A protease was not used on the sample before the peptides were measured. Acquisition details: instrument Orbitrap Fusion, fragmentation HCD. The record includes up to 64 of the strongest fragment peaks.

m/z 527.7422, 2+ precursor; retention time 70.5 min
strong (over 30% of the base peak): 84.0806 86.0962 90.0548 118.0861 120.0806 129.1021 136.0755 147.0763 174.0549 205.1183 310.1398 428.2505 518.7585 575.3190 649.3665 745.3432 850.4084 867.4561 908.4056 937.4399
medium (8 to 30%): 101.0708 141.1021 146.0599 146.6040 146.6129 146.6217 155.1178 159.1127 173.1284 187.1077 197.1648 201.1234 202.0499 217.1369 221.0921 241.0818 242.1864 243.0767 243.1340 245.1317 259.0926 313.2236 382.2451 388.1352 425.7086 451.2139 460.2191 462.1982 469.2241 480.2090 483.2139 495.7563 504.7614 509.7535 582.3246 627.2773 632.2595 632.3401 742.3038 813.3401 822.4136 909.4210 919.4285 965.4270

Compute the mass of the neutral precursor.
In daltons, 1053.470, from (m/z − 1.00728) × 2.

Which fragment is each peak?
imm. L/I = 86.0962, y1 = 90.0548, imm. Y = 136.0755, y2 = 147.0763, a2 = 217.1369, b2 = 245.1317, y3 = 310.1398, internal EEE = 388.1352, b5 = 632.2595, b6 = 745.3432, b7 = 908.4056, b8 = 965.4270

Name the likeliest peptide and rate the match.
MLEEEIYGA
Probability: 0.98
Alternative assignments: n/a

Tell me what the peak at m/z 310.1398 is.
The peak at m/z 310.1398 belongs to y3, i.e. the last 3 residues (YGA), charge 1+.

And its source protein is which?
Histone acetyltransferase KAT2A (KAT2A, Q92830), residues 362 to 370.

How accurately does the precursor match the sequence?
theoretical_mz=527.7417; error=+0.9 ppm.

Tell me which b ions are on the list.
b2, b5, b6, b7 and b8.